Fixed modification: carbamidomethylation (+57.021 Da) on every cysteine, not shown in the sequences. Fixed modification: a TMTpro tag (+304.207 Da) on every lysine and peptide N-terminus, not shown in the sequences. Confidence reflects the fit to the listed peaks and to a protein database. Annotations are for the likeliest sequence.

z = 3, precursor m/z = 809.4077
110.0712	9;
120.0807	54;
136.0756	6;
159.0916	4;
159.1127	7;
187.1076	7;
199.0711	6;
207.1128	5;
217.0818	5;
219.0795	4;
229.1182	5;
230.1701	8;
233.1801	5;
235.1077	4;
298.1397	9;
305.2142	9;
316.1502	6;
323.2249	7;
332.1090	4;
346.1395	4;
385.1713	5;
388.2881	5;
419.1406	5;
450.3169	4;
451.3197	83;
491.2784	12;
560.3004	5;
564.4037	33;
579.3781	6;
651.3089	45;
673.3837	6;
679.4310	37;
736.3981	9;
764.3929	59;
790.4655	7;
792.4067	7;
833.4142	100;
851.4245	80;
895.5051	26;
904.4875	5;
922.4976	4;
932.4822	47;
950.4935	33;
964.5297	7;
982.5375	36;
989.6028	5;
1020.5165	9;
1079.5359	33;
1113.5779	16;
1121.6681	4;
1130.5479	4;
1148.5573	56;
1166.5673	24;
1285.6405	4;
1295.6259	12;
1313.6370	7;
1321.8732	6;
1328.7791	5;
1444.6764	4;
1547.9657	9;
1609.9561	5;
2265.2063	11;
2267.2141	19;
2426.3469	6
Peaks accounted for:
y1	451.3197
y2	564.4037
y3	679.4310
y5	895.5051
y6	982.5375
y7	1113.5779
b2	491.2784
b3	651.3089
b4	764.3929
b5	851.4245
b6	950.4935
b7	1079.5359
b8	1166.5673
b9	1313.6370
b10	1444.6764
y4-H2O	790.4655
y6-H2O	964.5297
b5-H2O	833.4142
b6-H2O	932.4822
b8-H2O	1148.5573
b9-H2O	1295.6259
a4	736.3981
a6	922.4976
a9	1285.6405
int(SV-CO)	159.1127
int(SV)	187.1076
int(ES-H2O)	199.0711
int(SF-CO)	207.1128
int(ES)	217.0818
int(MS)	219.0795
int(VE)	229.1182
int(SF)	235.1077
int(SVE-H2O)	298.1397
int(SVE)	316.1502
int(SED)	332.1090
int(SSED)	419.1406
imm F	120.0807
intact tag	305.2142
Peptide: GECISVESFMSSEDIK, probability 99%
Elemental formula: C91[13C]14H170N20[15N]4O36S2
Monoisotopic mass: 2425.2002 Da
Intensity explained: 84%
Residues whose order the peaks leave open: G1-E2, S12-E13
Probable co-eluting peptide: QETEVELYNEFPEPIKLDK, charge 4, m/z 809.20; its peaks: b4 792.4067, b6 1020.5165, y6 1321.8732, y8 1547.9657

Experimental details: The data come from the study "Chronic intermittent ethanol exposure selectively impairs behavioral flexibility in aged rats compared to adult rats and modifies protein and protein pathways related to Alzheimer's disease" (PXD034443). Source species: Rattus norvegicus. The proteins underwent trypsin digestion. Data were collected on Q Exactive HF.